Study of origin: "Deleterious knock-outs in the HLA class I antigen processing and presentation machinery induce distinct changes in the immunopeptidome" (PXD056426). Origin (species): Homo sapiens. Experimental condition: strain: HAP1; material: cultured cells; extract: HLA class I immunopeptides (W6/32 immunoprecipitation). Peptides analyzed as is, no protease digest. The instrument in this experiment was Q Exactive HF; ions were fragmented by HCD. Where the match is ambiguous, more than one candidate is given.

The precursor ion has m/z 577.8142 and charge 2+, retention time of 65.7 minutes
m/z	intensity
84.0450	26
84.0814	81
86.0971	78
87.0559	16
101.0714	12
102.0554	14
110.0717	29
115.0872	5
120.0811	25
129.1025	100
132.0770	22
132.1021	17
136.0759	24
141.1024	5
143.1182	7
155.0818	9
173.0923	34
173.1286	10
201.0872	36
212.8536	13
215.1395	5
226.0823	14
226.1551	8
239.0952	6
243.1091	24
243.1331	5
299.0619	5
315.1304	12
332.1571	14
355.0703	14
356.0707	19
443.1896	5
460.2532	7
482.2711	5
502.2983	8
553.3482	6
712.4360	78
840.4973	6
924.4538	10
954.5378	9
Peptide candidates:
1. AENQPIRDVL | 0.99
Calculated monoisotopic mass: 1153.6091 Da; Precursor mass error: +4.1 ppm; Bond coverage: 6 of 9; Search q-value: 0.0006; Source protein: Leucine-rich PPR motif-containing protein, mitochondrial (LRPPRC, P42704); Protein positions: 673-682; Protein's organism: Homo sapiens; Stretches of unproven order: A1-E2, P5-I6, R7-D8
Fragment ions:
84.0450 Imm-E-H2O
86.0971 Imm-L/I
87.0559 Imm-N
101.0714 Imm-Q
102.0554 Imm-E
132.1021 y1
173.0923 a2
201.0872 b2
315.1304 b3
443.1896 b4
482.2711 int. PIRD
502.2983 y4
712.4360 y6
840.4973 y7
924.4538 b8
954.5378 y8